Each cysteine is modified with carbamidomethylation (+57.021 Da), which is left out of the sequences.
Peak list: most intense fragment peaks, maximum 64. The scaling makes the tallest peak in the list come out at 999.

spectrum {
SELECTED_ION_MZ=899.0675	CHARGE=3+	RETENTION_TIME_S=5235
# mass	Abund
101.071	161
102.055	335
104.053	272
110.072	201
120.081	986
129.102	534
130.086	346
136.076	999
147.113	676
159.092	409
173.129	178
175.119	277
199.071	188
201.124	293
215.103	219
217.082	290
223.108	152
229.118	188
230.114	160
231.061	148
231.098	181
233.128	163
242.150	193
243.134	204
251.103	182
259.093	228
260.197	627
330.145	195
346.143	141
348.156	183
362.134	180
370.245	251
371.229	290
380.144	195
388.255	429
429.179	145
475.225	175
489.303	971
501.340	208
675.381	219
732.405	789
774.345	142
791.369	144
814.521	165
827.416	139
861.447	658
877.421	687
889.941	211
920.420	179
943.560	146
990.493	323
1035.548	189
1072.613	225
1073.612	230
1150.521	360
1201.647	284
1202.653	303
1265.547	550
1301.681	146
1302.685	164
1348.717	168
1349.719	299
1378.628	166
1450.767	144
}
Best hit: FSNPYSIEYSELDCEEGWTQLK, 0.99
PTMs: only the fixed ones
Elemental formula: C120H171N27O42S
Monoisotopic mass: 2694.1796 Da
Error: +0.4 ppm
Cleavages seen: 11 of 21
Protein match: Interferon-induced protein with tetratricopeptide repeats 3 (IFIT3, O14879)
Observed mass: 2694.181 Da
Order not fixed by the main ion series: F1-E11
Assignments: 101.071 imm Q, 102.055 imm E, 120.081 imm F, 129.102 y1-H2O+, 130.086 y1-NH3+, 136.076 imm Y, 147.113 y1+, 159.092 imm W, 173.129 internal SI-CO, 199.071 internal SE-H2O, 201.124 internal SI, 217.082 internal SE, 223.108 internal YS-CO, 229.118 internal LD, 230.114 internal TQ, 231.098 internal EE-CO, 242.150 internal QL, 243.134 internal IE, 251.103 internal YS, 259.093 internal EE, 260.197 y2+, 330.145 internal PYS-H2O, 348.156 internal PYS, 362.134 internal EYS-H2O, 370.245 y3-H2O+, 371.229 y3-NH3+, 380.144 internal EYS, 388.255 y3+, 429.179 b4-NH3+, 489.303 y4+, 675.381 y5+, 732.405 y6+, 791.369 b7-H2O+, 861.447 y7+, 920.420 b8-H2O+, 990.493 y8+, 1150.521 y9+, 1265.547 y10+, 1378.628 y11+

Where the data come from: Taxon: Homo sapiens. Sample details: material: kidney tissue; method: LC-MS/MS, Q Exactive HF. The proteins were cleaved with trypsin. Ions fragmented via HCD.